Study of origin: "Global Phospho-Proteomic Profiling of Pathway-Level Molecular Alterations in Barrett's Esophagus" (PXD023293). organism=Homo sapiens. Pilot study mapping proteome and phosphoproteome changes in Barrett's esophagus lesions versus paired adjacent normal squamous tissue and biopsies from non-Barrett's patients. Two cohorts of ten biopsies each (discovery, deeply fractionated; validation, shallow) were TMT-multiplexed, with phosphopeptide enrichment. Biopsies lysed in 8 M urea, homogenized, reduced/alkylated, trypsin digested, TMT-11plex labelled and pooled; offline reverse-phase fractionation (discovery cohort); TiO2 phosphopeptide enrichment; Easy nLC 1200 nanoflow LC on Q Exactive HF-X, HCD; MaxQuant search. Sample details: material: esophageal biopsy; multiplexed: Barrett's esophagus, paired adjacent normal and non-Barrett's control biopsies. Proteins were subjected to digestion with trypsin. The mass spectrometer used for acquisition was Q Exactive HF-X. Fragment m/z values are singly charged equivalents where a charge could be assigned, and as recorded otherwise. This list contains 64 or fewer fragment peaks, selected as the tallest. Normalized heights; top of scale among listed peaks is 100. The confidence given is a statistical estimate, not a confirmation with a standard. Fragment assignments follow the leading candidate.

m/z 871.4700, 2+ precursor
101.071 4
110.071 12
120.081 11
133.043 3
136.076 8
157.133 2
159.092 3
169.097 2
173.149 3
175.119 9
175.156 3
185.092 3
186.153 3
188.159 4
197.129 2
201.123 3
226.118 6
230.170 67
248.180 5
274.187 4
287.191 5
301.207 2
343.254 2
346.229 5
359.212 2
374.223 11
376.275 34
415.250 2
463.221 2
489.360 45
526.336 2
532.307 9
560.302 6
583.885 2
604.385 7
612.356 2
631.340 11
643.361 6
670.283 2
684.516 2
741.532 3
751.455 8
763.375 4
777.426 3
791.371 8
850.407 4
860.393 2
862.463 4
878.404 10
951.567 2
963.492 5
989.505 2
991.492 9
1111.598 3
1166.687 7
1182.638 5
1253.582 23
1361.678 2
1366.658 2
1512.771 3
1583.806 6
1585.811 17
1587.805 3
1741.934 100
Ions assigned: [(376.275, "y(1) +K[TMT6plex]"), (489.360, "y(2) +L"), (604.385, "y(3) +D"), (751.455, "y(4) +F"), (951.567, "y(6) +SI"), (1111.598, "y(7) +C[Carbamidomethyl]"), (1182.638, "y(8) +A"), (287.191, "b(1) +[TMT6plex]-G"), (374.223, "b(2) +S"), (560.302, "b(3) +W"), (631.340, "b(4) +A"), (791.371, "b(5) +C[Carbamidomethyl]"), (878.404, "b(6) +S"), (991.492, "b(7) +I"), (1253.582, "b(9) +FD"), (1366.658, "b(10) +L"), (860.393, "b(6)-H2O"), (346.229, "a(2)"), (532.307, "a(3)"), (763.375, "a(5)"), (850.407, "a(6)"), (963.492, "a(7)"), (862.463, "precursor-H2O 2+"), (1741.934, "precursor"), (201.123, "SI internal"), (463.221, "SIFD internal"), (120.081, "imm. F"), (133.043, "imm. C(cam)"), (159.092, "imm. W"), (230.170, "cleaved tag")]
Assignment: [TMT6plex]-GSWAC[Carbamidomethyl]SIFDLK[TMT6plex] [near certain]
Precursor error: -1.2 ppm; Explained intensity: 74%; Bond coverage: 10 of 10; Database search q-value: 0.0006; From protein: Dedicator of cytokinesis protein 7 (DOCK7, Q96N67); Position in protein: 189-199; Species: Homo sapiens; Precursor neutral mass: 1740.925 Da